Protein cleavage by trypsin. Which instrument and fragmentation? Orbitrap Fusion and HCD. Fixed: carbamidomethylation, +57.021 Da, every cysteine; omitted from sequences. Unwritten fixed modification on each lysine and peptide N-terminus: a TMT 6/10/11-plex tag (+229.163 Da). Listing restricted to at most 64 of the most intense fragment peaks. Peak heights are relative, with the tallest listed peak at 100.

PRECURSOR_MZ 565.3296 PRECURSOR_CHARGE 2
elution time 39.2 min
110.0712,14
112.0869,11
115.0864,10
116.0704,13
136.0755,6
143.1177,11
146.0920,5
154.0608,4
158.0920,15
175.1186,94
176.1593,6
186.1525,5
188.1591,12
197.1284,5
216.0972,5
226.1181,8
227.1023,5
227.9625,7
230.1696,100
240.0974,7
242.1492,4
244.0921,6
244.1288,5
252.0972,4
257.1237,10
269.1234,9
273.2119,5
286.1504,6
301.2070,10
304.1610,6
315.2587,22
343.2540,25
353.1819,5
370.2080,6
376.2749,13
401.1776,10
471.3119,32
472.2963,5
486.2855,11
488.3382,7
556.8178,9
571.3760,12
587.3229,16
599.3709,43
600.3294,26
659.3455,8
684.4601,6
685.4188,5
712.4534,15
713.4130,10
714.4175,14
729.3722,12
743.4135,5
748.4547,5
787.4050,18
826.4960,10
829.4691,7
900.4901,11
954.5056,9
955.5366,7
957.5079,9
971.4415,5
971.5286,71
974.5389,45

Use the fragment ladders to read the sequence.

The precursor at m/z 565.3296, charge 2+, has a neutral mass of 1128.645 Da.

Start at 19.018 (water plus a proton) and follow the y series from the C-terminus:
y1 175.1186: +156.1008 = R
y2 304.1610: +129.0424 = E
y? 659.3455: +355.1845 = a stretch of undetermined residues
y? 787.4050: +128.0595 = Q
End of the y ladder to MH+: 342.25 = L/I with the terminal +229.16

Start at 1.007 (a proton) and follow the b series from the N-terminus:
b1 343.2540: +342.2467 = L/I with the terminal +229.16
b2 471.3119: +128.0579 = Q
b3 599.3709: +128.0590 = Q
b4 712.4534: +113.0825 = L/I
b5 826.4960: +114.0426 = N
b6 955.5366: +129.0406 = E
End of the b ladder to MH+ - H2O: 156.10 = R

The matching sequence is IQQINER, which has a calculated mass of 1128.645 Da. The steps do not tell L from I, so the letters chosen there are not shown by the ladders.

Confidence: 99%
Marked peaks: 112.09 is Imm-R-NH3; 158.09 is y1-NH3; 175.12 is y1; 230.17 is intact tag; 286.15 is y2-H2O; 304.16 is y2; 315.26 is a1; 343.25 is b1; 370.21 is int(QQI); 401.18 is y3-NH3; 471.31 is b2; 556.82 is precursor-NH3++; 571.38 is a3; 599.37 is b3; 659.35 is y5; 684.46 is a4; 712.45 is b4; 787.41 is y6; 826.50 is b5; 955.54 is b6